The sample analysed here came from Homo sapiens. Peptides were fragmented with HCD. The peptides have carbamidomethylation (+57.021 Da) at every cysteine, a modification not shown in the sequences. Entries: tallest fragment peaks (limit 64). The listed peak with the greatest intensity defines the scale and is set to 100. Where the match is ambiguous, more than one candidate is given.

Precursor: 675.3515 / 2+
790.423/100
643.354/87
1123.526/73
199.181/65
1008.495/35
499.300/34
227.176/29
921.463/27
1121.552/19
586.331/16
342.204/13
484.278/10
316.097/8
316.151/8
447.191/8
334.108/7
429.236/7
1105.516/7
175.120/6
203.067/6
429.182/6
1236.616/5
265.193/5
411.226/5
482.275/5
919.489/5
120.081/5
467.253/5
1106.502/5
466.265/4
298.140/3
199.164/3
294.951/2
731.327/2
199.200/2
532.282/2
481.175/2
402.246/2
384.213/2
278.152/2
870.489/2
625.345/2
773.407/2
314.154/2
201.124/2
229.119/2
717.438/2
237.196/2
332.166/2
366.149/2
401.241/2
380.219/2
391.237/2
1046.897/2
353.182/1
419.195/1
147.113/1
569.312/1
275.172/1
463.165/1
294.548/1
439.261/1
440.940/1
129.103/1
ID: LLDSMFGSPGGLR [99%]
Modified residues: none
Calculated monoisotopic mass: 1348.6809 Da
Error: +5.6 ppm
Bond coverage: 10 of 12
Protein: POZ-, AT hook-, and zinc finger-containing protein 1 (PATZ1, Q9HBE1)
Residues the ladder does not order: G10-L12
Annotated peaks: 175.120 -> y1, 402.246 -> y4, 499.300 -> y5, 586.331 -> y6, 643.354 -> y7, 790.423 -> y8, 921.463 -> y9, 1008.495 -> y10, 1123.526 -> y11, 1236.616 -> y12, 227.176 -> b2, 342.204 -> b3, 429.236 -> b4, 482.275 -> y5-NH3, 569.312 -> y6-NH3, 625.345 -> y7-H2O, 1105.516 -> y11-H2O, 1106.502 -> y11-NH3, 411.226 -> b4-H2O, 199.181 -> a2, 401.241 -> a4, 201.124 -> int. LD-CO, 203.067 -> int. DS, 229.119 -> int. LD, 298.140 -> int. LDS-H2O, 316.097 -> int. DSM-H2O, 316.151 -> int. LDS, 334.108 -> int. DSM, 366.149 -> int. SMF, 447.191 -> int. LDSM, 481.175 -> int. DSMF, 120.081 -> imm(F)